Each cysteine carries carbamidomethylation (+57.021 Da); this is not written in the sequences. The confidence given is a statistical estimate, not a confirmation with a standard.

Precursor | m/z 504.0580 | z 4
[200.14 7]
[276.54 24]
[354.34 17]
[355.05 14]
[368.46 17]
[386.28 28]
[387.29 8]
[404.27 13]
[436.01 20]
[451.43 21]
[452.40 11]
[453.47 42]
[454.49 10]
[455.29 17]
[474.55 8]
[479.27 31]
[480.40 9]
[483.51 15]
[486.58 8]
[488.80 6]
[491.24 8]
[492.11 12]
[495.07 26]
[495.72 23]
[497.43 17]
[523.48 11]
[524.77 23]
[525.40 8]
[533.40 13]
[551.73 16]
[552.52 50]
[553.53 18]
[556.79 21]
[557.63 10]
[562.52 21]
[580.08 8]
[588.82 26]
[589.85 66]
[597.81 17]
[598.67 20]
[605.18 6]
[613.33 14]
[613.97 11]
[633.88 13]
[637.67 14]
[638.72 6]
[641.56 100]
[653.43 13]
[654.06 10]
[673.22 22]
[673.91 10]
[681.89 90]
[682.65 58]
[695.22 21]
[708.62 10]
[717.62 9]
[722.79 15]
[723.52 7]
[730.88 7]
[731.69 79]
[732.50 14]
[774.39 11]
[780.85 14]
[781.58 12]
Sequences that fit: {"NK(+4)IHQYLFQEGVVVAK(+4)K(+4)": 0.99}
Modifications: a SILAC label on K2, a SILAC label on K16 and a SILAC label on K17
Molecular formula: C93H137[2H]12N25O24
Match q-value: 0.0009
Precursor neutral mass: 2012.203 Da
Order taken from the database: N1-K2, I3-H4, Y6-L7, A15-K17
Peak identities: y3 at 354.34; b7^2+ at 451.43; y4 at 453.47; y4 isotope at 454.49; b4-H2O at 479.27; b4-H2O isotope at 480.40; y9^2+ at 483.51; b4 at 497.43; b8^2+ at 524.77; y5 at 552.52; y5 isotope at 553.53; b9-H2O^2+ at 580.08; b9^2+ at 588.82; y15^3+ at 589.85; b10^2+ at 653.43; b11^2+ at 681.89; y12^2+ at 695.22; y7 at 708.62; b12^2+ at 731.69

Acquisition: The sample under study is from Saccharomyces cerevisiae. The study asks how nitrite-derived reactive nitrogen species impair yeast ethanol fermentation, focusing on tyrosine nitration of pyruvate decarboxylase Pdc1. For proteomics, a SILAC design was used: light-labelled untreated cells and heavy-labelled cells treated with 1 mM acidified nitrite for 1 h were mixed, separated by SDS-PAGE, and the gel slices were digested and analysed to find nitrated or aminotyrosine peptides. Sample details: material: whole cells; medium: SD medium pH 4.0 with arginine and lysine; time: 1 h; extract: SDS-PAGE gel slice, trypsin digest; silac mix: light untreated control and heavy 1 mM NaNO2. Digestion: trypsin. The measurements used LTQ Orbitrap as the mass spectrometer and CID for fragmentation. Expect fragment mass errors of up to 0.5 m/z.